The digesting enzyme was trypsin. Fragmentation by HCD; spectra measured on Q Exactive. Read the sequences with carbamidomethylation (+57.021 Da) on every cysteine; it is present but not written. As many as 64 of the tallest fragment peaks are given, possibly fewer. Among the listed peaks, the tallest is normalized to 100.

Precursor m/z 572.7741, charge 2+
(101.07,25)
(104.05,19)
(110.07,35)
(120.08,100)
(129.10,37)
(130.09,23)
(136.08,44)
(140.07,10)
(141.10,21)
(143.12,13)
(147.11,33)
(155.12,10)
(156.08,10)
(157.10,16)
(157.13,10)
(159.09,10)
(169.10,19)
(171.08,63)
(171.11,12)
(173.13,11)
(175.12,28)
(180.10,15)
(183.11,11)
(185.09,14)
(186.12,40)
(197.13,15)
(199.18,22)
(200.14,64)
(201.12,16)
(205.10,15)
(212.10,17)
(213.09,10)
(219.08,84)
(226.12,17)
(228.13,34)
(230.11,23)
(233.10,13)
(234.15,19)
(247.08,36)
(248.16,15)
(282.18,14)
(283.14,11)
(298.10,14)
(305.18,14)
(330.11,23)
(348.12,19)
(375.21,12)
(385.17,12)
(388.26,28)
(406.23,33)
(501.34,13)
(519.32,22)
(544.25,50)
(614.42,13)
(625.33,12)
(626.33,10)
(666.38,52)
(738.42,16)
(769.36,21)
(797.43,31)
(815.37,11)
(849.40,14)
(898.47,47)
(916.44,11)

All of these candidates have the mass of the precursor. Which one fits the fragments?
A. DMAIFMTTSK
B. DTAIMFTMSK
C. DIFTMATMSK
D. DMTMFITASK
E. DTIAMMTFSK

Answer: D
Matched b and y ions: 4 for A, 2 for B, 4 for C, 9 for D and 3 for E.

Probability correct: 0.99
Assigned peaks: 147.11: y1 | 234.15: y2 | 305.18: y3 | 406.23: y4 | 666.38: y6 | 797.43: y7 | 898.47: y8 | 247.08: b2 | 348.12: b3 | 129.10: y1-H2O | 130.09: y1-NH3 | 330.11: b3-H2O | 219.08: a2 | 104.05: immonium M | 120.08: immonium F